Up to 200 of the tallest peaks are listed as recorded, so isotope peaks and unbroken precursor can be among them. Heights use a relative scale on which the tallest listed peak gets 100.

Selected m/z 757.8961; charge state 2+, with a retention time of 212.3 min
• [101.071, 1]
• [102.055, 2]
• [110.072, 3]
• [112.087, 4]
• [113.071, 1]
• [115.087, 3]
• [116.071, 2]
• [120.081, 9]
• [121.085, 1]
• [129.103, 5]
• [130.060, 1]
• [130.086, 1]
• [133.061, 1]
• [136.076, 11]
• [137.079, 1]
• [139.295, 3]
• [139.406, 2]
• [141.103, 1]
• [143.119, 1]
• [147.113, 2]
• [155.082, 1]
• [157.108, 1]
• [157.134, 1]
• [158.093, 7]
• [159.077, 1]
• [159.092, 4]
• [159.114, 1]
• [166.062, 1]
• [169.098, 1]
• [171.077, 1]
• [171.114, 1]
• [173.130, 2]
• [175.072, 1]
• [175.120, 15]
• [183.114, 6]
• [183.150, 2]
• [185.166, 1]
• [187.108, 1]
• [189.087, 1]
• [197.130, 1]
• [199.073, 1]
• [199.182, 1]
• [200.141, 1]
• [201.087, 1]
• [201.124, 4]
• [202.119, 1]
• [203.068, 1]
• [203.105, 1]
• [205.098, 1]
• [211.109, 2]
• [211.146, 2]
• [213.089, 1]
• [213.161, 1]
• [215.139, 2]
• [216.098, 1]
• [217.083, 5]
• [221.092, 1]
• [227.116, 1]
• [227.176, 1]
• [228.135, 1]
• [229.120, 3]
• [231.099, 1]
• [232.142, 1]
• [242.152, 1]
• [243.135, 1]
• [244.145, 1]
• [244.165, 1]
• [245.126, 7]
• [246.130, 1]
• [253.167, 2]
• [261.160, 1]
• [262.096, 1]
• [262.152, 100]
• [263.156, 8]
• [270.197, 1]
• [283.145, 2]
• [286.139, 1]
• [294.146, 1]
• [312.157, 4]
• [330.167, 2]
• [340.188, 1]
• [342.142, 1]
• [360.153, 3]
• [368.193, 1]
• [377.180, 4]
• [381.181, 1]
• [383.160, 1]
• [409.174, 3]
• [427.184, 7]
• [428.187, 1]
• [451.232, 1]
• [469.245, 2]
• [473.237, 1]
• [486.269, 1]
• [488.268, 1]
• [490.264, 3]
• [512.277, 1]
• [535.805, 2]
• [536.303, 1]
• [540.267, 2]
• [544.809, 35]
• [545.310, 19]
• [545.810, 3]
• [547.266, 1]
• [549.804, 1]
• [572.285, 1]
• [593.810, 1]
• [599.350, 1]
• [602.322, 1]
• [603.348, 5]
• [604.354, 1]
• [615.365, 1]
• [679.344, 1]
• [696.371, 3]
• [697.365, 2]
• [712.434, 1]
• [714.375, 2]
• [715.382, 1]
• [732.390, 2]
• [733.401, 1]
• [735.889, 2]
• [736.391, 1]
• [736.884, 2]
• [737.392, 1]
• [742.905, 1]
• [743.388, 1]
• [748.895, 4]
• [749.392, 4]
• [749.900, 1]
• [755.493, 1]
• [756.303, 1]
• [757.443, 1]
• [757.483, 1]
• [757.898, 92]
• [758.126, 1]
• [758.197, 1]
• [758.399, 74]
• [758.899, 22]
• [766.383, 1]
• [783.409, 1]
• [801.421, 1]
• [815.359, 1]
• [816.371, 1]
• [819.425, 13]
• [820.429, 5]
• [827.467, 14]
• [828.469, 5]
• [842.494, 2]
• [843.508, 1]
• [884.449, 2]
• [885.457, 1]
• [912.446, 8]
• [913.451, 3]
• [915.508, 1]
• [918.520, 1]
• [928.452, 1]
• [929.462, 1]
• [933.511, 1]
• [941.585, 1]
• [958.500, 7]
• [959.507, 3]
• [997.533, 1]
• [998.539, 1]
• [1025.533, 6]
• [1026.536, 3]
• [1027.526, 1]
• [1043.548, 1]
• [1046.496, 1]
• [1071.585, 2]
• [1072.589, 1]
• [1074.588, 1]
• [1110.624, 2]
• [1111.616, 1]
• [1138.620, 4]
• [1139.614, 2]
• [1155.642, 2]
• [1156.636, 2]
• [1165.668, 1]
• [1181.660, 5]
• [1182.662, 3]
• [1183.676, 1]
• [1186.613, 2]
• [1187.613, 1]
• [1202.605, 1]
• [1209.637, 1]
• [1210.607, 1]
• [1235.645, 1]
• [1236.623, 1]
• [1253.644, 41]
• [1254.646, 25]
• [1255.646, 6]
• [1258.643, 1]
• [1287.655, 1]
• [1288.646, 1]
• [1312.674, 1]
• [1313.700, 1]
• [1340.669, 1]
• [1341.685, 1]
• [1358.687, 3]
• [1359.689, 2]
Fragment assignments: y1 (175.120), y2 (262.152), y3 (377.180), y4 (490.264), y5 (603.348), y6 (732.390), y7 (819.425), y8++ (488.268), y9++ (544.809), y10++ (602.322), b2 (211.109), b3 (312.157), b4 (427.184), b5 (540.267), b6 (696.371), b7 (783.409), b8 (912.446), b9 (1025.533), b10 (1138.620), b11 (1253.644), b12 (1340.669), y1-H2O (157.108), y1-NH3 (158.093), y2-H2O (244.145), y2-NH3 (245.126), y3-NH3 (360.153), y4-NH3 (473.237), y6-H2O (714.375), y7-H2O (801.421), y8-NH3 (958.500), y9-NH3 (1071.585), y9-H2O++ (535.805), y10-NH3 (1186.613), y10-NH3++ (593.810), y11-NH3 (1287.655), b3-H2O (294.146), b4-H2O (409.174), b6-NH3 (679.344), b7-NH3 (766.383), b11-NH3 (1236.623), a2 (183.114), a5 (512.277), a8 (884.449), a9 (997.533), a10 (1110.624), a12 (1312.674), p-H2O++ (748.895), p++ (757.898), internal VT-CO (173.130), internal DS-CO (175.072), internal TD-CO (189.087), internal TD-H2O (199.073), internal LL-CO (199.182), internal VT (201.124), internal DS (203.068), internal EL-CO (215.139), internal TD (217.083), internal LL (227.176), internal DL (229.120), internal EL (243.135), internal TDL (330.167), internal TDLR (486.269), imm. Q (101.071), imm. E (102.055), imm. R-NH3 (112.087), y2-NH3 13C (246.130), y2 13C (263.156), b4 13C (428.187), y9-H2O++ 13C (536.303), y9++ 13C (545.310), y9++ 13C2 (545.810), y5 13C (604.354), y6-H2O 13C (715.382), p-H2O++ 13C (749.392), p-H2O++ 13C2 (749.900), p++ 13C (758.399), p++ 13C2 (758.899), y7 13C (820.429), a8 13C (885.457), b8 13C (913.451), y8-NH3 13C (959.507), a9 13C (998.539), b9 13C (1026.536), y9-NH3 13C (1072.589), b10 13C (1139.614), y10-NH3 13C (1187.613), b11 13C (1254.646), b11 13C2 (1255.646)
Peptide call: [-17.0265]-QVTDLRSELLDSR - 0.99
Modified residues: cyclisation to pyroglutamate on the N-terminus; Chemical formula: C63H107N19O24; Calculated monoisotopic mass: 1513.7736 Da; Mass error: +2.6 ppm; Intensity explained: 79%; Order not shown by the fragments: Q1-V2

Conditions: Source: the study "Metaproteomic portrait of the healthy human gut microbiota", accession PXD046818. Sample details: organism: human gut metagenome; material: feces; clinical group: healthy. The peptides result from digestion with trypsin. Setup: orbitrap, HCD.